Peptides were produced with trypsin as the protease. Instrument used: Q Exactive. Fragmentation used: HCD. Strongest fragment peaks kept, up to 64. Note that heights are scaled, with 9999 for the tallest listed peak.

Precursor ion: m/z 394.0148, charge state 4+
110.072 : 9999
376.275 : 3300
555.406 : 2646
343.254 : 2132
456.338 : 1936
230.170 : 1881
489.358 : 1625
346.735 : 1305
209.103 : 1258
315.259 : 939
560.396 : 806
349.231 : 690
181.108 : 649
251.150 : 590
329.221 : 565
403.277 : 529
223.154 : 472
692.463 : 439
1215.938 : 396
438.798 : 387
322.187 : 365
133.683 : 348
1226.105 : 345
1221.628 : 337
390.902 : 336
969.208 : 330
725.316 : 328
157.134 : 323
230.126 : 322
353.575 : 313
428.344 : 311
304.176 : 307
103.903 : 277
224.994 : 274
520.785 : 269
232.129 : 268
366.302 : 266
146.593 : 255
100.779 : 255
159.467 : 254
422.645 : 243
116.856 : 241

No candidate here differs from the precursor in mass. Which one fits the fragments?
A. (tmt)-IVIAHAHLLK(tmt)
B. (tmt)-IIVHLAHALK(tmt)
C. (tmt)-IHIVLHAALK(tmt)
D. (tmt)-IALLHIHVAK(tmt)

(tmt)-IIVHLAHALK(tmt) (B). Matches (b and y ions) = 4 for A, 11 for B, 7 for C and 2 for D.

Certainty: 0.99
Ions assigned:
110.072: imm. H
376.275: y1
555.406: b3
343.254: b1
456.338: b2
230.170: tag ion
489.358: y2
346.735: b4++
209.103: int. AH
315.259: a1
560.396: y3
349.231: y4++
181.108: int. AH-CO
251.150: int. HL
403.277: b5++
223.154: int. HL-CO
692.463: b4
438.798: b6++
322.187: int. HLA
428.344: a2